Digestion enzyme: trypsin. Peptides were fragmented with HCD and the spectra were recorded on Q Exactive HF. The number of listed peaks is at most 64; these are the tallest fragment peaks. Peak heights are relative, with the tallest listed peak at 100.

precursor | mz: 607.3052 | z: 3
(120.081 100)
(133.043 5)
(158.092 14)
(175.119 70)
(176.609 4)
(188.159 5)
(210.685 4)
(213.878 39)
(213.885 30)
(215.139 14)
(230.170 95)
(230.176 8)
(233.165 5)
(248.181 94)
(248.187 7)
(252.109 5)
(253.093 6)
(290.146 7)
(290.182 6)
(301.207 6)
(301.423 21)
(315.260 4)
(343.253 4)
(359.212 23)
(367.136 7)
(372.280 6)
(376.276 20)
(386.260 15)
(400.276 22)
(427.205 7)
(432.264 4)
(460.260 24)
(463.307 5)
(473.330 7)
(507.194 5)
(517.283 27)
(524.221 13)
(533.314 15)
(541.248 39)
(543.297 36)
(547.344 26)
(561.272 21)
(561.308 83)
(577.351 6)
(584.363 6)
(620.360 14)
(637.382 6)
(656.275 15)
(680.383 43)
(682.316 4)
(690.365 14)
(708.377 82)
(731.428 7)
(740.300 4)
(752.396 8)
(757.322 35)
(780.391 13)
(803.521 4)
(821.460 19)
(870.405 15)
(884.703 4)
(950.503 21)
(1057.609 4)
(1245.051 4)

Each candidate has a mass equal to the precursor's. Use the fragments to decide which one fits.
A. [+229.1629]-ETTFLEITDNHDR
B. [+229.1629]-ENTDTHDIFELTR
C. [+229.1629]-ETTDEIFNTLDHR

Result: A, [+229.1629]-ETTFLEITDNHDR.

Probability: 99%
Labelled peaks: immonium F 120.081, y1-NH3 158.092, y1 175.119, internal IT 215.139, cleaved tag 230.170, internal NH 252.109, internal HD 253.093, y2 290.146, b1 359.212, internal DNH 367.136, y3 427.205, a2 432.264, b2 460.260, y4-NH3 524.221, a3 533.314, y4 541.248, b3-H2O 543.297, b3 561.308, y5 656.275, a4 680.383, b4-H2O 690.365, b4 708.377, y6-NH3 740.300, y6 757.322, b5 821.460, y7 870.405, b6 950.503
Probably co-isolated: [+229.1629]-IYNC[+57.0215]HVLLNSK[+229.1629], charge 3, m/z 607.02; its peaks: y1 376.276, y2 463.307, y3 577.351, b3 620.360, b4 780.391, y5 803.521